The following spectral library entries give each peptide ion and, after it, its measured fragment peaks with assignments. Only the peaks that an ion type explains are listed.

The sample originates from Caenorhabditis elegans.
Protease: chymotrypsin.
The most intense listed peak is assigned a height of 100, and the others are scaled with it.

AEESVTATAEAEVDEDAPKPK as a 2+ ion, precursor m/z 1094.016
173.092 = 34.4% a2, 201.087 = 97.4% b2, 201.124 = 11.1% VT internal, 226.155 = 100.0% y2-H2O, 241.082 = 13.7% EE-H2O internal, 244.165 = 85.2% y2, 259.093 = 20.0% EE internal, 270.144 = 14.8% SVT-H2O internal
288.155 = 17.4% SVT internal, 297.192 = 20.1% APK internal, 302.135 = 11.7% a3, 312.118 = 10.9% b3-H2O, 330.130 = 39.4% b3, 399.151 = 55.1% b4-H2O, 401.166 = 10.6% AEAE internal, 417.162 = 20.4% b4
469.313 = 81.1% y4, 488.235 = 9.6% a5, 498.220 = 27.2% b5-H2O, 516.233 = 9.6% b5, 540.351 = 78.2% y5, 617.278 = 10.4% b6, 655.378 = 27.7% y6, 670.304 = 15.0% b7-H2O
784.420 = 39.9% y7, 899.448 = 32.5% y8, 998.514 = 35.3% y9, 1127.555 = 32.4% y10, 1198.597 = 64.2% y11, 1309.623 = 16.4% y12-H2O, 1327.637 = 44.9% y12, 1398.674 = 80.1% y13
1481.713 = 19.4% y14-H2O, 1499.725 = 83.6% y14, 1552.743 = 10.0% y15-H2O, 1570.761 = 50.0% y15, 1671.808 = 66.3% y16
Confidence: very high

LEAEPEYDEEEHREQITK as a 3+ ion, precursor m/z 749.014
173.092 = 14.8% EA-CO internal, 199.108 = 19.8% EP-CO internal, 201.087 = 14.5% EA internal, 209.092 = 6.1% EP-H2O internal, 215.139 = 87.7% a2, 227.103 = 44.4% EP internal, 243.134 = 82.4% b2, 248.160 = 19.3% y2
314.171 = 30.3% b3, 361.244 = 7.5% y3, 390.166 = 7.4% PEY internal, 505.194 = 20.2% PEYD internal, 707.334 = 8.9% y11^2+, 774.448 = 13.7% y6, 911.507 = 26.0% y7, 957.429 = 8.2% y15-H2O^2+
1040.548 = 12.7% y8, 1057.468 = 6.0% y17-H2O^2+, 1169.592 = 12.5% y9, 1298.635 = 28.0% y10, 1413.664 = 17.6% y11, 1576.726 = 33.1% y12, 1687.755 = 6.6% y13-H2O, 1705.771 = 21.6% y13
1784.810 = 15.2% y14-H2O, 1802.821 = 100.0% y14, 2002.904 = 19.3% y16
Confidence: very high

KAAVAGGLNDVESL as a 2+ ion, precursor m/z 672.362
132.102 = 23.7% y1, 171.113 = 3.5% AV internal, 189.087 = 2.1% ES-CO internal, 199.071 = 5.8% ES-H2O internal, 200.139 = 3.7% b2, 201.124 = 10.6% y2-H2O, 217.082 = 4.3% ES internal, 219.134 = 44.8% y2
228.135 = 3.5% LN internal, 230.077 = 8.2% ND internal, 242.150 = 3.5% AAV internal, 253.166 = 2.9% b3-H2O, 271.177 = 7.8% b3, 329.146 = 4.4% NDV internal, 342.251 = 4.5% a4, 348.177 = 2.7% y3
370.246 = 16.3% b4, 400.184 = 3.3% GLND internal, 413.288 = 5.0% a5, 441.283 = 14.0% b5, 498.304 = 6.0% b6, 555.326 = 12.7% b7, 640.416 = 3.8% a8, 668.410 = 19.0% b8
782.454 = 13.6% b9, 879.469 = 3.3% b10-H2O, 897.480 = 100.0% b10, 968.553 = 5.3% a11, 979.521 = 3.5% b11-NH3, 996.548 = 23.5% b11, 1097.594 = 2.6% a12, 1125.590 = 18.1% b12
1194.607 = 2.8% b13-H2O
Confidence: very high

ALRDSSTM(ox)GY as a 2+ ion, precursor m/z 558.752
136.075 = 74.0% Y immonium, 182.081 = 100.0% y1, 239.103 = 62.7% y2, 386.138 = 19.6% y3, 456.257 = 17.3% b4, 543.291 = 23.2% b5, 602.325 = 19.3% a6, 612.311 = 16.4% b6-H2O
630.322 = 22.8% b6, 703.373 = 41.3% a7, 713.359 = 81.4% b7-H2O, 731.368 = 70.4% b7, 814.407 = 23.8% b8-CH4SO, 860.392 = 39.3% b8-H2O, 871.430 = 31.0% b9-CH4SO, 878.405 = 37.0% b8
935.427 = 29.0% b9
Confidence: very high

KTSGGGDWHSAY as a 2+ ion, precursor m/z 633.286
131.081 = 8.4% SA-CO internal, 136.076 = 14.0% Y immonium, 159.077 = 17.2% SA internal, 159.092 = 10.4% W immonium, 182.081 = 34.7% y1, 212.140 = 16.3% b2-H2O, 225.098 = 23.0% HS internal, 230.150 = 20.8% b2
253.118 = 8.3% y2, 296.135 = 8.1% HSA internal, 296.151 = 11.1% WH-CO internal, 324.146 = 37.4% WH internal, 411.178 = 15.1% WHS internal, 459.199 = 27.9% y4-H2O, 477.210 = 46.9% y4, 585.263 = 10.5% b7-H2O
603.274 = 47.8% b7, 645.280 = 12.1% y5-H2O, 663.290 = 13.7% y5, 761.358 = 12.3% a8, 789.353 = 37.2% b8, 898.418 = 100.0% a9, 908.402 = 9.2% b9-H2O, 926.413 = 57.2% b9
949.380 = 11.9% y9, 995.435 = 41.5% b10-H2O, 1013.446 = 37.9% b10, 1018.401 = 18.0% y10-H2O, 1036.413 = 39.8% y10, 1066.472 = 20.7% b11-H2O, 1084.485 = 9.0% b11, 1119.450 = 13.4% y11-H2O
1137.460 = 28.3% y11
Confidence: high